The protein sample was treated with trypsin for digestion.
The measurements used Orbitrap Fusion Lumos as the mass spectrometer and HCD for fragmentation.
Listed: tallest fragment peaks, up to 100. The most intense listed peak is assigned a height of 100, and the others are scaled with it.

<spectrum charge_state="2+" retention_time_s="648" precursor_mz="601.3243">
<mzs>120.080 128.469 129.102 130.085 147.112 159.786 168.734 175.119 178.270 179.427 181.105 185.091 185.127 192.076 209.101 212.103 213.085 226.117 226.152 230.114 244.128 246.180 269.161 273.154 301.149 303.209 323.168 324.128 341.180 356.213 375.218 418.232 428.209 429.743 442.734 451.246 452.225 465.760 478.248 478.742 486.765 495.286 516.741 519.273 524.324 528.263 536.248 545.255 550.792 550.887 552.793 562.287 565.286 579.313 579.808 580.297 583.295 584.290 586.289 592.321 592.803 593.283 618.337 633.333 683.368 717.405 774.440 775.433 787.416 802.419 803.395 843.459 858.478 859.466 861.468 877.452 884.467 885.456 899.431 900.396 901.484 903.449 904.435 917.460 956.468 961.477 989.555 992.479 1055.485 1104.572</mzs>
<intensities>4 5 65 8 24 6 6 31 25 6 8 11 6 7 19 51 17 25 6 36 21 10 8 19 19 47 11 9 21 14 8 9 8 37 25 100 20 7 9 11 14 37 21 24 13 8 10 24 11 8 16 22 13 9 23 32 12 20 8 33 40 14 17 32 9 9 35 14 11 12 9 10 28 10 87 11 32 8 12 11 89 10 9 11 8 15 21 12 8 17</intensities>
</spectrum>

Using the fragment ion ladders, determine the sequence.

The 2+ precursor at m/z 601.3243 corresponds to a neutral mass of 1200.634 Da.

y series, read from the C-terminus, beginning at water plus a proton (19.018):
y1 147.112: +128.094 = K
y2 246.180: +99.068 = V
y4 418.232: +172.052 = a gap (could be D + G, in either order)
y5 519.273: +101.041 = T
y6 618.337: +99.064 = V
y7 717.405: +99.068 = V
y8 774.440: +57.035 = G
y9 861.468: +87.028 = S
y10 989.555: +128.087 = K
y11 1104.572: +115.017 = D
What is left from the last y ion to MH+: 97.07 = P

b-ion ladder, read starting at the N-terminus, from a single proton (1.007):
b2 213.085: +212.078 = a gap (could be D + P, in either order)
b3 341.180: +128.095 = K
b4 428.209: +87.029 = S
b6 584.290: +156.081 = a gap (could be G + V, in either order)
b7 683.368: +99.078 = V
b9 899.431: +216.063 = a gap (could be D + T, or E + S, in either order)
b10 956.468: +57.037 = G
The gap from the last b ion to the whole peptide (MH+, less water) is 227.16, which corresponds to a gap (could be K + V, in either order)

Given the precursor mass, the b ion at 899.431 and the y ion at 418.232 break bonds that are 115.01 apart: D

PDKSGVVTDGVK, calculated mass 1200.635 Da, is the peptide that was matched.

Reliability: near certain, 99%
Fragment matches: 147.112 (y1) | 246.180 (y2) | 418.232 (y4) | 519.273 (y5) | 618.337 (y6) | 717.405 (y7) | 774.440 (y8) | 861.468 (y9) | 989.555 (y10) | 495.286 (y10++) | 1104.572 (y11) | 552.793 (y11++) | 213.085 (b2) | 341.180 (b3) | 428.209 (b4) | 584.290 (b6) | 683.368 (b7) | 899.431 (b9) | 956.468 (b10) | 478.742 (b10++) | 528.263 (b11++) | 129.102 (y1-H2O) | 130.085 (y1-NH3) | 843.459 (y9-H2O) | 486.765 (y10-NH3++) | 323.168 (b3-H2O) | 185.091 (a2) | 592.321 (parent-H2O++) | 592.803 (parent-NH3++) | 226.117 (SGV-H2O internal) | 244.128 (SGV internal) | 273.154 (KSG internal)